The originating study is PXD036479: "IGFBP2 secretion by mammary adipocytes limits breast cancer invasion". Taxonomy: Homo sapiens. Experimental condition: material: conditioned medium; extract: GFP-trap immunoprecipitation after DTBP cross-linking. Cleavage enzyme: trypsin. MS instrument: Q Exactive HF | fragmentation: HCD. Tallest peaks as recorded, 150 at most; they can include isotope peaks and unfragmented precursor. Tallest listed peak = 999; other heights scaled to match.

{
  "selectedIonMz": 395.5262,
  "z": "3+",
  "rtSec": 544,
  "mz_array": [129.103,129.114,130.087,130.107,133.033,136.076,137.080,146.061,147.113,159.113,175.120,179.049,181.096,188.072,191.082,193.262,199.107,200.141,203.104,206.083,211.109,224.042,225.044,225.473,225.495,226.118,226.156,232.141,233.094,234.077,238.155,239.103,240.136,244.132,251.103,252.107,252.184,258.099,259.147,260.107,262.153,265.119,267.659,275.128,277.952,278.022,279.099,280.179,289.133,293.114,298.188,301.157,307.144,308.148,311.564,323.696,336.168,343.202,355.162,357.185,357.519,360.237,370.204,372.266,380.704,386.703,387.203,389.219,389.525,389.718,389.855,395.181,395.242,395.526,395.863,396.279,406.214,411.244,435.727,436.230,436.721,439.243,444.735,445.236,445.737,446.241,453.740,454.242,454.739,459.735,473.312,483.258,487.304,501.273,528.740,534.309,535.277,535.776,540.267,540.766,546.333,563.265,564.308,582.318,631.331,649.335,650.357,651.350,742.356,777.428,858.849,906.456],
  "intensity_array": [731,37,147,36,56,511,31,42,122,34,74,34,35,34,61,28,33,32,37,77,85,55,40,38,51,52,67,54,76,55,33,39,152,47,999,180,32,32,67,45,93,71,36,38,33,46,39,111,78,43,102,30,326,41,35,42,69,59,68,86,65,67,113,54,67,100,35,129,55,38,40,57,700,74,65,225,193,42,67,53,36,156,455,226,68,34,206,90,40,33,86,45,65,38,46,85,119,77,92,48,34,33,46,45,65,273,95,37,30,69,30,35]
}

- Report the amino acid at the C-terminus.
  It is lysine (K).

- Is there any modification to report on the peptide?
  Yes, this peptide carries carbamidomethylation on C8.

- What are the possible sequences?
  DYEKDKVC[+57.0215]K
Confidence: 0.99
Could also be: none found

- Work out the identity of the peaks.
  129.103 → y1-H2O
130.087 → y1-NH3
130.107 → y1-H2O M+1
136.076 → Imm-Y
137.080 → Imm-Y M+1
147.113 → y1
251.103 → a2
252.107 → a2 M+1
259.147 → y4-NH3²⁺
260.107 → b4-NH3²⁺
265.119 → int YE-CO
267.659 → y4²⁺
279.099 → b2
289.133 → y2-H2O
293.114 → int YE
307.144 → y2
308.148 → y2 M+1
357.185 → y8³⁺
357.519 → y8³⁺ M+1
380.704 → y6-NH3²⁺
389.219 → y6²⁺
389.525 → precursor-H2O³⁺
389.718 → y6²⁺ M+1
389.855 → precursor-NH3³⁺
395.526 → precursor³⁺
395.863 → precursor³⁺ M+1
406.214 → y3
444.735 → y7-H2O²⁺
445.236 → y7-H2O²⁺ M+1
445.737 → y7-H2O²⁺ M+2
446.241 → y7-H2O²⁺ M+3
453.740 → y7²⁺
454.242 → y7²⁺ M+1
534.309 → y4
535.277 → y8²⁺
535.776 → y8²⁺ M+1
631.331 → y5-H2O
649.335 → y5
777.428 → y6